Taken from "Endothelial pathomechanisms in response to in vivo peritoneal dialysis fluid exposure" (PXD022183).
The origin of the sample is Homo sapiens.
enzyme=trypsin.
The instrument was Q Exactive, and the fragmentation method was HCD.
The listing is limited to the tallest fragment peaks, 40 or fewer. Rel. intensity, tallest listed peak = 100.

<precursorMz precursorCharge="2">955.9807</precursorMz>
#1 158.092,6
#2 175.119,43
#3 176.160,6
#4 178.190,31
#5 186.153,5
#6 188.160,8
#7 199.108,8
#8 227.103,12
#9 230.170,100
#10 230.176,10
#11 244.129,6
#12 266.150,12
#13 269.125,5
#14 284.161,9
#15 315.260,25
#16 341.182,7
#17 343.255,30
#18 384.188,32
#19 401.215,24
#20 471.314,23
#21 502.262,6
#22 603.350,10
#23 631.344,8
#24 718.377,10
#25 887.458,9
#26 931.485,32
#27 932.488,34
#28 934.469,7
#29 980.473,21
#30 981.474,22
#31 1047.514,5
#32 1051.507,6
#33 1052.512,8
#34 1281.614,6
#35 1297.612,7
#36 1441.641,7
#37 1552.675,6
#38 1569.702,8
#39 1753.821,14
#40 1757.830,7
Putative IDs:
#1 (tmt)-IQC(cam)SFDASGTLTPER (99%)
PTMs: a TMT 6/10/11-plex tag on the N-terminus and carbamidomethylation on C3; Mass error: +3.2 ppm; Share of listed intensity explained: 71%; Backbone bonds with an ion: 9 of 14; Source protein: Olfactomedin-like protein 3 (OLFML3, Q9NRN5); Location: 345-359; Neutral mass: 1909.947 Da; Order not fixed by the main ion series: F5-D6, S8-L11, P13-E14
Fragment ions:
  175.119 y1
  401.215 y3
  502.262 y4
  931.485 y9
  343.255 b1
  471.314 b2
  631.344 b3
  718.377 b4
  980.473 b6
  1051.507 b7
  158.092 y1-NH3
  384.188 y3-NH3
  315.260 a1
  603.350 a3
  199.108 TP internal
  227.103 PE internal
  230.170 whole tag
  932.488 y9 isotope
  981.474 b6 isotope